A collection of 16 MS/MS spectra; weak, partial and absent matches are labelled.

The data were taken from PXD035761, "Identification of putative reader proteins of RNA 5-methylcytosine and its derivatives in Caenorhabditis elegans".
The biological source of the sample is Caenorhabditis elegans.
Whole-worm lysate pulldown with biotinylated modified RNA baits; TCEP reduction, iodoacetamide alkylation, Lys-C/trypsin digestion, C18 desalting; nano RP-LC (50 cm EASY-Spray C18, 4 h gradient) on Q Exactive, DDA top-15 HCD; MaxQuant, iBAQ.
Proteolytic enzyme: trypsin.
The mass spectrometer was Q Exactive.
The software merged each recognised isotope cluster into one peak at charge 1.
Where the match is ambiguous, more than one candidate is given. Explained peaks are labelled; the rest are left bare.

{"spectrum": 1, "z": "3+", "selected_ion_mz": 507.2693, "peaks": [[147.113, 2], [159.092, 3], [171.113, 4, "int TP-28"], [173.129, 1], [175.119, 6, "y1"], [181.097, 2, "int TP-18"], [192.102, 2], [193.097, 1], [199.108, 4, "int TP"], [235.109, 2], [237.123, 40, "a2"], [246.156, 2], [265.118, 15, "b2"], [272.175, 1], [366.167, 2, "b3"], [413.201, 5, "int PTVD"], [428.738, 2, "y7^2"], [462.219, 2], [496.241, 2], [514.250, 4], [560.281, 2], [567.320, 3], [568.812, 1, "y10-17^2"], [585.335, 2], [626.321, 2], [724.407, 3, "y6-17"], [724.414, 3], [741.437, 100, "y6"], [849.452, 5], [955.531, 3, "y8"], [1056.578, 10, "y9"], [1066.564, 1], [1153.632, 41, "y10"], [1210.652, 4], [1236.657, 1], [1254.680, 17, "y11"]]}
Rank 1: TYTPTVDPALRER with an M+1 precursor
Chance of being right: 0.99
Not ruled out: -
Theoretical neutral mass: 1517.7838 Da

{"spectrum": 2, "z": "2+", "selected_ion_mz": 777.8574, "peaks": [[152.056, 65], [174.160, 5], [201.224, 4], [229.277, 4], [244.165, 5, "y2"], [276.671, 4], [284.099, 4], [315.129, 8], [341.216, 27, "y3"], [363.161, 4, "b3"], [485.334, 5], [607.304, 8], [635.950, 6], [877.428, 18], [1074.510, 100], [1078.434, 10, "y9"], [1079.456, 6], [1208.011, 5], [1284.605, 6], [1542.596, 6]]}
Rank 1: FSQLEETMC(+57.02)SPPK with an M+1 precursor
Chance of being right: 0.60
Not ruled out: another sequence or form - 0.40

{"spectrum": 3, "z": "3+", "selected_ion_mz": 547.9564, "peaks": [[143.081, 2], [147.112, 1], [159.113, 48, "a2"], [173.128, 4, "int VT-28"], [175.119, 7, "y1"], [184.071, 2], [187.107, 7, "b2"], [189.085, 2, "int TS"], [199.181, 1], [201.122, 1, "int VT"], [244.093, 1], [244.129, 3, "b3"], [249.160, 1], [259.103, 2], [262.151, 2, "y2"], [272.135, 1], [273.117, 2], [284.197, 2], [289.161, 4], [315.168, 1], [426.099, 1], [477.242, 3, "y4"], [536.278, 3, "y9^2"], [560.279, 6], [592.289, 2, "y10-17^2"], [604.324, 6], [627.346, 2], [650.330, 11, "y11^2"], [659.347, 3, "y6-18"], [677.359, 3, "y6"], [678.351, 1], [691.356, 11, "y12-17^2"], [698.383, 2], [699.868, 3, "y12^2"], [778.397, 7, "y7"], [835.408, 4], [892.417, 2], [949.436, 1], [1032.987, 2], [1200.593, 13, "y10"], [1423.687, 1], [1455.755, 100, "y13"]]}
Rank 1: SVGVVEH(+57.02)VTSLTNSR
Chance of being right: 0.75
Not ruled out: another sequence or form - 0.25

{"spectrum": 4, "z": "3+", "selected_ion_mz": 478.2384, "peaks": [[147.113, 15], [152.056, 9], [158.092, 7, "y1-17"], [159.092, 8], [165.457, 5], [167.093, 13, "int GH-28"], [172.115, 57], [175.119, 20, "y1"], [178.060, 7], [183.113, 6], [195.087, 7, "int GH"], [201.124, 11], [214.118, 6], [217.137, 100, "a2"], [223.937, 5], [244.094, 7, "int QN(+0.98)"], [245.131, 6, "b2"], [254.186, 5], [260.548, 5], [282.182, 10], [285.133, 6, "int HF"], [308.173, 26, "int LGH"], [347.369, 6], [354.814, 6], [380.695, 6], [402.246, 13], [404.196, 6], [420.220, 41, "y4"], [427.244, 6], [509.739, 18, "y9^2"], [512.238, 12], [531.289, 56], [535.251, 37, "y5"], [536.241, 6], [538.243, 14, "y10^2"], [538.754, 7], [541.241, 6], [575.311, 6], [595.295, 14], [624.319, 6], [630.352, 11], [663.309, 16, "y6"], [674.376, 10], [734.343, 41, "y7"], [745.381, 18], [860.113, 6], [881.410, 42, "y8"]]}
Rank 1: MLLGHFAQN(+0.98)GTSR
Chance of being right: 0.99
Not ruled out: -
Theoretical neutral mass: 1431.6929 Da

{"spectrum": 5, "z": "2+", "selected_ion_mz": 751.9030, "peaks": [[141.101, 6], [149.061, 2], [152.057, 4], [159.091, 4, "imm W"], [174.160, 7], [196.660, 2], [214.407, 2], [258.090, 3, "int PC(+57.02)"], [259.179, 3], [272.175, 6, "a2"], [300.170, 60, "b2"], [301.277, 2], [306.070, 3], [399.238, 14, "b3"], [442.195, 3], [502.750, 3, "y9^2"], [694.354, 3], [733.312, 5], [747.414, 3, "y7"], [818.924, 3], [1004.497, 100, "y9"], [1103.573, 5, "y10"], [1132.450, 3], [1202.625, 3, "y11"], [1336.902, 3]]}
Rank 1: LWVVPC(+57.02)YGALPAR with an M+1 precursor
Chance of being right: 0.75
Not ruled out: another sequence or form - 0.25

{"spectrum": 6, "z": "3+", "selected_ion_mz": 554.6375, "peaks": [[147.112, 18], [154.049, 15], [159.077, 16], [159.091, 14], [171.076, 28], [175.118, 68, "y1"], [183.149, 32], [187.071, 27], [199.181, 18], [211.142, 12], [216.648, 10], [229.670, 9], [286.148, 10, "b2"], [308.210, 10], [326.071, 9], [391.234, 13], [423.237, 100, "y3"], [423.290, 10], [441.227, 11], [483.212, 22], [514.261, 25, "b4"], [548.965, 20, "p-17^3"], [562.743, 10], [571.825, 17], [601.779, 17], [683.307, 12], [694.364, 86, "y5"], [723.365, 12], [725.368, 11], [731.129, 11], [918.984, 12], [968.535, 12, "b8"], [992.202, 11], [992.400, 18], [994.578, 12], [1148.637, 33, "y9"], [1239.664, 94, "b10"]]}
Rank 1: ERIDLLLDRN(+0.98)TFR
Chance of being right: 0.60
Not ruled out: another sequence or form - 0.40

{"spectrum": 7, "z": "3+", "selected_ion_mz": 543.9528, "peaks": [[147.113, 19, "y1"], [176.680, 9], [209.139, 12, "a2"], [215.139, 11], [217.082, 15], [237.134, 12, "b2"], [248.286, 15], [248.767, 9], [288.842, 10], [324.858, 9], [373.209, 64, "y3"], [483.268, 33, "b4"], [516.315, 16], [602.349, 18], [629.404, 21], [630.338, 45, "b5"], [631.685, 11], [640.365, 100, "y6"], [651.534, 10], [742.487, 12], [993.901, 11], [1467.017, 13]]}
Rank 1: HVFVFISC(+57.02)PGLPEK
Chance of being right: 0.90
Not ruled out: -
Theoretical neutral mass: 1628.8385 Da

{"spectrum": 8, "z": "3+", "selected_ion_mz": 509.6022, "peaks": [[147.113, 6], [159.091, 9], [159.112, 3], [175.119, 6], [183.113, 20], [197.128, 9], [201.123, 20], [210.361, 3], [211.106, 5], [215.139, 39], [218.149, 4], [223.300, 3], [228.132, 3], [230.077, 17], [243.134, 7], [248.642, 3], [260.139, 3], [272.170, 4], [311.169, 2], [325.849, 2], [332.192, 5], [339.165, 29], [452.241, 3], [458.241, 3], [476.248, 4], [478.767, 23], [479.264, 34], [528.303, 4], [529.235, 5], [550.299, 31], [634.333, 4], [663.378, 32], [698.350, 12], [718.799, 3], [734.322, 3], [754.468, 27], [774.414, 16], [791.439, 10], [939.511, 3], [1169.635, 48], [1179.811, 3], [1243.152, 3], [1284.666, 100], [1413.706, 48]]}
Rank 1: unidentified

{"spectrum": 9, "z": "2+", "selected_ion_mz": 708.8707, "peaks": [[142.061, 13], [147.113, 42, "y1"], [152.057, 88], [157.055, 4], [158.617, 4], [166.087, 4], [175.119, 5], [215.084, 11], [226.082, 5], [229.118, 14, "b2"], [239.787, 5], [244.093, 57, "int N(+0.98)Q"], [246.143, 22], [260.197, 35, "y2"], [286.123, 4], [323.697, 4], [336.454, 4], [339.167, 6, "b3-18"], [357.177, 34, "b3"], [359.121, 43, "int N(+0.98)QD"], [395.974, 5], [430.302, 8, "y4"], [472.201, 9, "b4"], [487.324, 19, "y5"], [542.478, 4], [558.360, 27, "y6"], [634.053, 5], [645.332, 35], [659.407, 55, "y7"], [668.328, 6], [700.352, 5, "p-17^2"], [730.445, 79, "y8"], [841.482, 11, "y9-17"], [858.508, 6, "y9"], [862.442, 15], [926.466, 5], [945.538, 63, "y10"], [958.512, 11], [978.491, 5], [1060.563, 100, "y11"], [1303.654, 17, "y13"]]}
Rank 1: LN(+0.98)QDSQATAGGILK
Chance of being right: 0.99
Not ruled out: -
Theoretical neutral mass: 1415.7256 Da

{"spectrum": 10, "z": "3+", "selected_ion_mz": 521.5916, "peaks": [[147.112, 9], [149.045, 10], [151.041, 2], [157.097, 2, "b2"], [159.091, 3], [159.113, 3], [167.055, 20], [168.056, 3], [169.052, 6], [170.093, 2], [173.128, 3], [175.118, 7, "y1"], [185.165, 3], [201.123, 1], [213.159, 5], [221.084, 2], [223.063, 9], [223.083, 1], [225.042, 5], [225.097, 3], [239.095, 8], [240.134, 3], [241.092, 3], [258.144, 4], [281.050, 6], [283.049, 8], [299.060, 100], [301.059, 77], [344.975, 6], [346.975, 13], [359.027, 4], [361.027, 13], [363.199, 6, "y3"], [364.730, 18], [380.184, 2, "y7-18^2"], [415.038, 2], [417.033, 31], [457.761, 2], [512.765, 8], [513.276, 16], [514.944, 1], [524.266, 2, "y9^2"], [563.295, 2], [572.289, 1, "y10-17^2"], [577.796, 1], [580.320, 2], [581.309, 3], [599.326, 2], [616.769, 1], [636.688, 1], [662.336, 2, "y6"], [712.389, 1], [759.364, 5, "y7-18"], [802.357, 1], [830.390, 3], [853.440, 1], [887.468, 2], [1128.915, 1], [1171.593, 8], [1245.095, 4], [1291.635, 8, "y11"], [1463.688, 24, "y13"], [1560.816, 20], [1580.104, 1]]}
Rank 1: VGDMINRN(+0.98)ALDTSR
Chance of being right: 0.25
Not ruled out: VGDMIN(+0.98)RNALDTSR - 0.20; another sequence or form - 0.55

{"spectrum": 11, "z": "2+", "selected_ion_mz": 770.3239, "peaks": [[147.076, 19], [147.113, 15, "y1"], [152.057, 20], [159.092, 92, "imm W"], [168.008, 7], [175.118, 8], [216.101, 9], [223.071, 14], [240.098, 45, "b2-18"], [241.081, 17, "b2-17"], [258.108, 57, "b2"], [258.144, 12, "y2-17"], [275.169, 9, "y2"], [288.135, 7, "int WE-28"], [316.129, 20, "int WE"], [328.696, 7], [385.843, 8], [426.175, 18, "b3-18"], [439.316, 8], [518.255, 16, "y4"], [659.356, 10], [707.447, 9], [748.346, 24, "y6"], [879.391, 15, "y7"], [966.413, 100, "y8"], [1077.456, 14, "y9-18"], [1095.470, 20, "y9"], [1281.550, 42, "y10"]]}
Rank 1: EQWESMTENEQK with an M+1 precursor
Chance of being right: 0.99
Not ruled out: -
Theoretical neutral mass: 1537.6355 Da

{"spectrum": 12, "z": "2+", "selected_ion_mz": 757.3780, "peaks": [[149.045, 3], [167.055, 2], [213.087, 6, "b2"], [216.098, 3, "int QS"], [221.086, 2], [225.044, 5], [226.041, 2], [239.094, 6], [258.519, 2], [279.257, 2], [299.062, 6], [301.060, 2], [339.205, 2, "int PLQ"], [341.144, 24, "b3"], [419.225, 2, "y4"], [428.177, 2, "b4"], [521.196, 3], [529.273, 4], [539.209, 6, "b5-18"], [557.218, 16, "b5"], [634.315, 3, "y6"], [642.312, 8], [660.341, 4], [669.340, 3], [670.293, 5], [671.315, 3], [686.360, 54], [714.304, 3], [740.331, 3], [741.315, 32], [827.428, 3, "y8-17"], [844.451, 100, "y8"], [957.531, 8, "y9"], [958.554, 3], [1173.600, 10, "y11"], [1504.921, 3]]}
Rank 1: PDQSEIPLQSGTNK
Chance of being right: 0.99
Not ruled out: -
Theoretical neutral mass: 1512.7420 Da

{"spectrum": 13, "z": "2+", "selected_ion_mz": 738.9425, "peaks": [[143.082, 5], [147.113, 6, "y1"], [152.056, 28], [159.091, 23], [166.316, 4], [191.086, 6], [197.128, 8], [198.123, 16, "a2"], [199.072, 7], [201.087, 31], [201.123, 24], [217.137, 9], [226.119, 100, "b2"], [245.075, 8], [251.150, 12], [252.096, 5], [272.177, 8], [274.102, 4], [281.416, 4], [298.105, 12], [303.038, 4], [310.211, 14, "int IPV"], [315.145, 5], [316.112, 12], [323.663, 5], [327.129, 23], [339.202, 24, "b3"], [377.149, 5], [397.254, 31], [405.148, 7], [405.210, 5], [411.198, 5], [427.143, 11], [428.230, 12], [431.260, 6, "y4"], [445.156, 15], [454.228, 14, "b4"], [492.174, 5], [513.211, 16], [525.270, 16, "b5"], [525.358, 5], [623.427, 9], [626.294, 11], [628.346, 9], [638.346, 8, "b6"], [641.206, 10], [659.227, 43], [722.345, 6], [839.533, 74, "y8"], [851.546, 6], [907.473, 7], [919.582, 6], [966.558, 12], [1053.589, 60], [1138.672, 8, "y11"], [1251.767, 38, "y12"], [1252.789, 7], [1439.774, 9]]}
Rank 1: PQLDAIPVLVLGNK
Chance of being right: 0.99
Not ruled out: -
Theoretical neutral mass: 1475.8712 Da

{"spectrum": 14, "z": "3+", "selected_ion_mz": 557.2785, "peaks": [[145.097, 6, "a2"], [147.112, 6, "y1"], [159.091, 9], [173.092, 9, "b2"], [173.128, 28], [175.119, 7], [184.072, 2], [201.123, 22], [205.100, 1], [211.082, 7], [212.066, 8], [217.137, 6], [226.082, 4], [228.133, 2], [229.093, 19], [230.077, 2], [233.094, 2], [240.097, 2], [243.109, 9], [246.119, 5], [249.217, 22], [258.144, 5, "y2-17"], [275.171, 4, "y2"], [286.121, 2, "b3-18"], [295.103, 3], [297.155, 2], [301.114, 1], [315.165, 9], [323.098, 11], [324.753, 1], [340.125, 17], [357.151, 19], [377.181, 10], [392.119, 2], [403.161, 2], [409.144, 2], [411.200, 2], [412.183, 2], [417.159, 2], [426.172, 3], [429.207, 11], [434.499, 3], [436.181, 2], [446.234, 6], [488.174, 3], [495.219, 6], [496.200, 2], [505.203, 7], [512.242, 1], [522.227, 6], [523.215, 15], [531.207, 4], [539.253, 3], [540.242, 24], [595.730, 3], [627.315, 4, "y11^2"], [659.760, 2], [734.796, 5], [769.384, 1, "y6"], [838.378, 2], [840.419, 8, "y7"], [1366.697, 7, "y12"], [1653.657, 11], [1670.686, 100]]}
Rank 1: ATMLNDAIAHLEN(+0.98)QK
Chance of being right: 0.85
Not ruled out: another sequence or form - 0.15
Theoretical neutral mass: 1668.8141 Da

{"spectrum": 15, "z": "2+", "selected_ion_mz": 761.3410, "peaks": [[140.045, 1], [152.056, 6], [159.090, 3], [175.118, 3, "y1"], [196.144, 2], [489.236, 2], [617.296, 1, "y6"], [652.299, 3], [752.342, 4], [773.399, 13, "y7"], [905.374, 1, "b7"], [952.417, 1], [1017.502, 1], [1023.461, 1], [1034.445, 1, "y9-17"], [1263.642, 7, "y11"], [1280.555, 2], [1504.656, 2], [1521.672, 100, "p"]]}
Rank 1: C(+39.99)DLVYDRPSGNSR
Chance of being right: 0.40
Not ruled out: another sequence or form - 0.60

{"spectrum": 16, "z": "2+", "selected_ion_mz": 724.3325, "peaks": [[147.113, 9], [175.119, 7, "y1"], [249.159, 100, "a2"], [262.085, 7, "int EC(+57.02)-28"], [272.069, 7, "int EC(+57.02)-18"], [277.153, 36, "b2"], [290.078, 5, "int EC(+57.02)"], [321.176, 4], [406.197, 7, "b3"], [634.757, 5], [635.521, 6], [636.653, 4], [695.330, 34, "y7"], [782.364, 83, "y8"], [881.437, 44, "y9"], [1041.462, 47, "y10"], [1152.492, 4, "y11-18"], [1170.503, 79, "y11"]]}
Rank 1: YIEC(+57.02)VSGTSSTSR with an M+1 precursor
Chance of being right: 0.99
Not ruled out: -
Theoretical neutral mass: 1445.6457 Da